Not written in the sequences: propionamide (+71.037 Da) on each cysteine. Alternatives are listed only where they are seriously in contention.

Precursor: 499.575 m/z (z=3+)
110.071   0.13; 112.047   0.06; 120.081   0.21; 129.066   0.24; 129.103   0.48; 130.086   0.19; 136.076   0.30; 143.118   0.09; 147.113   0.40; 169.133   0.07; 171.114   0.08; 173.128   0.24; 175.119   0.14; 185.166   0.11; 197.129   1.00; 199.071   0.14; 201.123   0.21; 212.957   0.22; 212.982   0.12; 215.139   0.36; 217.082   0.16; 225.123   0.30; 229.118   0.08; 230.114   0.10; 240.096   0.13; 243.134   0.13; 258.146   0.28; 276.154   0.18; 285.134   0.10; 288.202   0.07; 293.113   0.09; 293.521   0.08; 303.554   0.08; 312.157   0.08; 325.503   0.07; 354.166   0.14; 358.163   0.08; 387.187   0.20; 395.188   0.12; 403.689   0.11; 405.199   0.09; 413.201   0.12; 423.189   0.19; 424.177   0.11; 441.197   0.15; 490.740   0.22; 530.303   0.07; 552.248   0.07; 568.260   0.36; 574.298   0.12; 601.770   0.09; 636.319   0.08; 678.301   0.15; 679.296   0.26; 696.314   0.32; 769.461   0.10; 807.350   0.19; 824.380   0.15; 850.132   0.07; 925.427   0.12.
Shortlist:
#1 EIESLTQQYEEK (99%)
Modifications: none
Monoisotopic mass: 1495.7042 Da
Bond coverage: 8 of 11
Organism: Bos taurus
Measured neutral mass: 1495.703 Da
What each peak is:
129.103	y1-H2O
147.113	y1
568.260	y4
215.139	a2
696.314	y5
225.123	b2-H2O
136.076	immonium Y
258.146	y2-H2O
679.296	y5-NH3
173.128	internal-SL-CO
201.123	internal-SL
387.187	y3-H2O
130.086	y1-NH3
807.350	y6-NH3
276.154	y2
217.082	internal-ES
441.197	b4-H2O
678.301	y5-H2O
824.380	y6
199.071	internal-ES-H2O
354.166	b3-H2O
243.134	b2
925.427	y7
403.689	y6-H2O++
230.114	internal-TQ
293.113	internal-YE
405.199	y3

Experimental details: The sample was sourced from Bos taurus. The enzyme used for digestion was trypsin. Instrument of acquisition: Q Exactive HF.